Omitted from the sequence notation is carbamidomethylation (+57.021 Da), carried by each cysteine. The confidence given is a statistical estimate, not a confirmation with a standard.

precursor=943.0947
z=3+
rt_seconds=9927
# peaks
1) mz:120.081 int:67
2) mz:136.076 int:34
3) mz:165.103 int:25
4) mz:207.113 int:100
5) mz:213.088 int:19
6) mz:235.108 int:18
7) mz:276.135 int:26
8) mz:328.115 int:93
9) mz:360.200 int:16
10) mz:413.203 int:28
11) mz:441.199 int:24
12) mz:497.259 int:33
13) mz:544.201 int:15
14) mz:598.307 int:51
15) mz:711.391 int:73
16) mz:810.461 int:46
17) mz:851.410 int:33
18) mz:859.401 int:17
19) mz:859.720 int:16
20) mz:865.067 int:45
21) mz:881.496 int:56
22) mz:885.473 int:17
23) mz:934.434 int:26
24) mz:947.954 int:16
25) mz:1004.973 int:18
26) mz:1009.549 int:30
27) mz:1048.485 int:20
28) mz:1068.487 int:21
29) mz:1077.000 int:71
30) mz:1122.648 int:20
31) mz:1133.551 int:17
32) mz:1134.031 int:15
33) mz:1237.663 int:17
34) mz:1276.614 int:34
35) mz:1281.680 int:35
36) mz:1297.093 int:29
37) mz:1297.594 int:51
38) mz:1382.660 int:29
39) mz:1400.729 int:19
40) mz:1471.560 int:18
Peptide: SFPDDIGSNNCGYYDLQAVLTHQGR (very strong)
Modified residues: only the fixed ones
Monoisotopic mass: 2826.2668 Da
Intensity explained: 76%
Species: Gallus gallus
Observed mass: 2826.262 Da
Peptide ends: one end was not made by the enzyme
Stretches of unproven order: S1-F2, P3-D5, N10-Y13, Q23-R25
Assignments:
ion	m/z
y3	360.200
y4	497.259
y5	598.307
y6	711.391
y7	810.461
y8	881.496
y9	1009.549
y10	1122.648
y11	1237.663
y12	1400.729
y16(2+)	947.954
y17(2+)	1004.973
y18(2+)	1048.485
y19(2+)	1077.000
y20(2+)	1133.551
y23(2+)	1297.093
y23(3+)	865.067
b2	235.108
y19-NH3(2+)	1068.487
b5-H2O	544.201
a2	207.113
int(PD)	213.088
int(PDD)	328.115
int(PDDI)	441.199
imm. F	120.081
imm. Y	136.076
y23(2+) iso1	1297.594

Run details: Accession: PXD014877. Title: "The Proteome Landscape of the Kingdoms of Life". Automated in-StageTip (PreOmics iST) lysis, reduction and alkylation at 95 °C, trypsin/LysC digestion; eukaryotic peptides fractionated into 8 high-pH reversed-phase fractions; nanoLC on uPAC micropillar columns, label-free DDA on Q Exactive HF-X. Recorded for this sample: organism: Gallus gallus; fraction: high-pH fraction 7. The digesting enzyme was trypsin. Fragmentation method: HCD.